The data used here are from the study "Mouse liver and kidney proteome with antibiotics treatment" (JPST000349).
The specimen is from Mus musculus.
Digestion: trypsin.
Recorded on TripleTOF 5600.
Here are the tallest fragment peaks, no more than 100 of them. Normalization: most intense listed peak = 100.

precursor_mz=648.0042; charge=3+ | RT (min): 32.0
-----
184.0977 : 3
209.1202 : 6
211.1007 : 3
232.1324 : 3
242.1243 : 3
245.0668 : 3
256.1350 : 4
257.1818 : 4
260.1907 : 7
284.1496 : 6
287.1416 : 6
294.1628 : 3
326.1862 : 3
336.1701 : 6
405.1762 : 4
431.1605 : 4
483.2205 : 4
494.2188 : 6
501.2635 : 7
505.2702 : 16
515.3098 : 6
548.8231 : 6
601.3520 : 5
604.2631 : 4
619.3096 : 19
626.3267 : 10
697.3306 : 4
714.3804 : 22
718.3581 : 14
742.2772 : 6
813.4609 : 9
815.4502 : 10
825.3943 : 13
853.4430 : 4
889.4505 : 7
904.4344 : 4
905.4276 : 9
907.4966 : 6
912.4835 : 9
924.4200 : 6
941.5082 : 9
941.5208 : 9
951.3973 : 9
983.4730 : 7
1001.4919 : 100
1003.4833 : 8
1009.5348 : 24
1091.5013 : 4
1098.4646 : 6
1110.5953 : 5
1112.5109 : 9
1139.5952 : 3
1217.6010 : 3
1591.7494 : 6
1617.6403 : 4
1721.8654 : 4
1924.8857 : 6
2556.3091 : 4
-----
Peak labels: 718.3581 (y6); 904.4344 (y7); 1001.4919 (y8); 714.3804 (b6); 813.4609 (b7); 941.5082 (b8); 983.4730 (y8-H2O); 1112.5109 (y9-NH3); 889.4505 (b15-H2O²⁺)
Putative peptide: KKEEAQVQPWVDEDLK [highly likely, 90%]
Intensity explained: 36%; Bond coverage: 5 of 15; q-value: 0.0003; Protein's organism: Mus musculus